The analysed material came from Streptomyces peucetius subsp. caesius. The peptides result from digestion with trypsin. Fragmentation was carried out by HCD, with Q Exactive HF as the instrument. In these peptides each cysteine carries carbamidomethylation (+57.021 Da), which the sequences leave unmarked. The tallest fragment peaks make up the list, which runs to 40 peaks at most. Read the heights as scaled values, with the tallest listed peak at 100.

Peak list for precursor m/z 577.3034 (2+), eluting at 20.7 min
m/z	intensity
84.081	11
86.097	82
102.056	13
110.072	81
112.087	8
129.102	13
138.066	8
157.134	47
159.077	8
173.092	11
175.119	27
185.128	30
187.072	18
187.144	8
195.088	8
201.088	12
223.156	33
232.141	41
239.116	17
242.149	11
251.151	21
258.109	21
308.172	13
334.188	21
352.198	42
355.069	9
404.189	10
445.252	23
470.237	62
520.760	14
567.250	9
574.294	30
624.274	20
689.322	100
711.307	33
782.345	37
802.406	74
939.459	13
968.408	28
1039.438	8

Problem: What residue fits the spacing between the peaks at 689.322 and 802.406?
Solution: Here the gap is 113.084, a match for leucine or isoleucine (L/I) with its residue mass of 113.084.

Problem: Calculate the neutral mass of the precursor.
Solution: 1152.592 Da, the result of (m/z minus 1.00728) times 2.

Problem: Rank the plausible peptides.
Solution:
1. LTHIDEAGAAR: secure, 99%

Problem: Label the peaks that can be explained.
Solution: 86.097 [immonium L/I], 102.056 [immonium E], 110.072 [immonium H], 112.087 [immonium R-NH3], 173.092 [int(EA-CO)], 175.119 [y1+], 187.144 [a2+], 201.088 [int(EA)], 223.156 [int(HI-CO)], 239.116 [int(TH)], 251.151 [int(HI)], 258.109 [int(EAG)], 334.188 [b3-H2O+], 352.198 [b3+], 445.252 [y5+], 470.237 [y9++], 520.760 [y10++], 574.294 [y6+], 689.322 [y7+], 802.406 [y8+], 939.459 [y9+]

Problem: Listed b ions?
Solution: b3.

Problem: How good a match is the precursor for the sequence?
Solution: The calculated m/z is 577.3016, so the error is +3.0 ppm.